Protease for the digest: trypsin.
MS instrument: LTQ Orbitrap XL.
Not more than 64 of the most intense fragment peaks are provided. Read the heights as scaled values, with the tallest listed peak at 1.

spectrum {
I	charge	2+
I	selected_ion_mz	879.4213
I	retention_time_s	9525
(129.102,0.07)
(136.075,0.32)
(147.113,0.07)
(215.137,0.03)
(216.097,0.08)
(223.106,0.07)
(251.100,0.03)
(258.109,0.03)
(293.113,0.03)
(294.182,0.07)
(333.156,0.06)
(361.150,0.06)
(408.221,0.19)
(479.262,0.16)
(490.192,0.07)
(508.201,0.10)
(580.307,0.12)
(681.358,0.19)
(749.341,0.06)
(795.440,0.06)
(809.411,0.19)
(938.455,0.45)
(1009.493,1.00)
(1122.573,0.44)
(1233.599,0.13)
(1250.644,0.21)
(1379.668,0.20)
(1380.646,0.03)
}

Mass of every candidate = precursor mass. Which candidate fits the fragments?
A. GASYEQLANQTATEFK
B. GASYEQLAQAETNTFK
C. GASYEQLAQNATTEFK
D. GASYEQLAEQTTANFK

Option D: GASYEQLAEQTTANFK.

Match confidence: 0.99
Fragment matches: 147.113 -> y1 | 294.182 -> y2 | 408.221 -> y3 | 479.262 -> y4 | 580.307 -> y5 | 681.358 -> y6 | 809.411 -> y7 | 938.455 -> y8 | 1009.493 -> y9 | 1122.573 -> y10 | 1250.644 -> y11 | 1379.668 -> y12 | 216.097 -> b3 | 508.201 -> b5 | 749.341 -> b7 | 129.102 -> y1-H2O | 1233.599 -> y11-NH3 | 361.150 -> b4-H2O | 490.192 -> b5-H2O | 223.106 -> int(SY-CO) | 251.100 -> int(SY) | 258.109 -> int(EQ) | 293.113 -> int(YE) | 333.156 -> int(ANF) | 136.075 -> immonium Y